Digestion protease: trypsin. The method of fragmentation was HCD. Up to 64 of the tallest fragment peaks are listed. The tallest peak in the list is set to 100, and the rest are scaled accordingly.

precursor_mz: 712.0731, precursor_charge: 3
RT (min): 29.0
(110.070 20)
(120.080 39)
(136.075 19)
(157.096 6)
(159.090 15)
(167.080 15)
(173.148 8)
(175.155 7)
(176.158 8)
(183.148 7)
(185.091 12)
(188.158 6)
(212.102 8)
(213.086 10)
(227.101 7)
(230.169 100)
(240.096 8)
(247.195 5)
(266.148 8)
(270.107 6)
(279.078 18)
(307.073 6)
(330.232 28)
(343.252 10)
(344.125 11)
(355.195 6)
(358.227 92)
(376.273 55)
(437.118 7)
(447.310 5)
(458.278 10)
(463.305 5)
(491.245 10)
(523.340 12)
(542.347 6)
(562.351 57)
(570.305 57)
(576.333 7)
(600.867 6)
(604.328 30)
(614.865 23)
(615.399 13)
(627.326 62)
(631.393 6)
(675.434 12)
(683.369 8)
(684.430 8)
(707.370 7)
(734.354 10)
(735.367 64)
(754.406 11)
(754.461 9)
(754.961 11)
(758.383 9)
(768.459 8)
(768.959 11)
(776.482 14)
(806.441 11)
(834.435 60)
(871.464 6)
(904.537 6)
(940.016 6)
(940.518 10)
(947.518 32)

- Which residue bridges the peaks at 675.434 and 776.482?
  The gap comes to 101.048. The residue that fits is threonine (T), residue mass 101.048.

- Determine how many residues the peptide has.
  14 amino acid residues.

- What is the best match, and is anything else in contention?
  [TMT6plex]-TC[Carbamidomethyl]LMVLPSVQTIWK[TMT6plex] (confident, 99%)

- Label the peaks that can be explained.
  y1+ = 376.273 | y2+ = 562.351 | y3+ = 675.434 | y4+ = 776.482 | y5+ = 904.537 | b2+ = 491.245 | b3+ = 604.328 | b4+ = 735.367 | b5+ = 834.435 | b6+ = 947.518 | a3+ = 576.333 | a4+ = 707.370 | a5+ = 806.441 | imm(W) = 159.090 | cleaved tag = 230.169

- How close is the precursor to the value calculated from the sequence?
  Calculation gives m/z 712.0771, hence an error of -5.7 ppm.